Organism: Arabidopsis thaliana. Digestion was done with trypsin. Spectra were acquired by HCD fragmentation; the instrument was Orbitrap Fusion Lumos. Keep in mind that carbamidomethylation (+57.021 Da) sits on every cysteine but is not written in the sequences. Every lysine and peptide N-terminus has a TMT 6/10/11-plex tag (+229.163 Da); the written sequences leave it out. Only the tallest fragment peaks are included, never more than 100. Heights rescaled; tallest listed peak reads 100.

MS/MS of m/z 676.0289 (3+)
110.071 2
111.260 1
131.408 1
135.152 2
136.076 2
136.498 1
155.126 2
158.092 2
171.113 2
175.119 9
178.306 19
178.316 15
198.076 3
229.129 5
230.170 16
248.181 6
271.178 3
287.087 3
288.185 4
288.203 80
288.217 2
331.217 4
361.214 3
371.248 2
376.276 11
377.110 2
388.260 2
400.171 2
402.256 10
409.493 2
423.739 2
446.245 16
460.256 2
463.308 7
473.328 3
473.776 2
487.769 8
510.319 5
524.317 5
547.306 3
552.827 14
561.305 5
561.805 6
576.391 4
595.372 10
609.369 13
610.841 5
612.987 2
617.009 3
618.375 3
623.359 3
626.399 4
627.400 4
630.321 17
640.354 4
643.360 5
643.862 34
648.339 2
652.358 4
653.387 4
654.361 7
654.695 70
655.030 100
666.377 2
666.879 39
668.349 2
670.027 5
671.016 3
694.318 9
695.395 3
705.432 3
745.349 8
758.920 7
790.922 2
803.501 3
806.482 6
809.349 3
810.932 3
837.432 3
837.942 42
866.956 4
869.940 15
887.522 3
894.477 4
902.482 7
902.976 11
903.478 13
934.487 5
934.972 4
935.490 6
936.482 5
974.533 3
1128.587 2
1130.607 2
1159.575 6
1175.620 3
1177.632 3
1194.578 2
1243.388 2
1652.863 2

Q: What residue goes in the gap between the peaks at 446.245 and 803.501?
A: The peaks are 357.256 apart, matching lysine (K) with a TMT 6/10/11-plex tag with residue mass 357.258.

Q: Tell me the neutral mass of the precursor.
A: It is 2025.065 Da, since (m/z − 1.00728) × 3 gives that value.

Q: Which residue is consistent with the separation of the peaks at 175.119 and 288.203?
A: The interval measures 113.084 and matches leucine or isoleucine (L/I), residue mass 113.084.

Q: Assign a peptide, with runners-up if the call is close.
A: TDKPFGIN[Deamidated]GSM[Oxidation]DLR - 0.99

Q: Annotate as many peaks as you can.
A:
| m/z | ion |
|---|---|
| 158.092 | y1-NH3 |
| 175.119 | y1 |
| 230.170 | intact tag |
| 271.178 | y2-NH3 |
| 288.203 | y2 |
| 331.217 | b1 |
| 402.256 | b3 2+ |
| 446.245 | b2 |
| 524.317 | b5 2+ |
| 552.827 | b6 2+ |
| 609.369 | b7 2+ |
| 630.321 | y6-CH4SO |
| 654.695 | parent-CH4SO 3+ |
| 655.030 | parent-CH4SO 3+ 13C |
| 666.879 | b8 2+ |
| 670.027 | parent-H2O 3+ |
| 694.318 | y6 |
| 695.395 | b9 2+ |
| 745.349 | y7-CH4SO |
| 758.920 | y12-CH4SO 2+ |
| 790.922 | y12 2+ |
| 803.501 | b3 |
| 809.349 | y7 |
| 869.940 | b12 2+ |
| 1159.575 | y11-CH4SO |

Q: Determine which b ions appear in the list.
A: b1, b2, b3, b5, b6, b7, b8, b9 and b12.

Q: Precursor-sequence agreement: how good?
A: The theoretical m/z is 676.0275, which gives an error of +2.1 ppm.

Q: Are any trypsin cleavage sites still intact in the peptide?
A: Zero missed sites.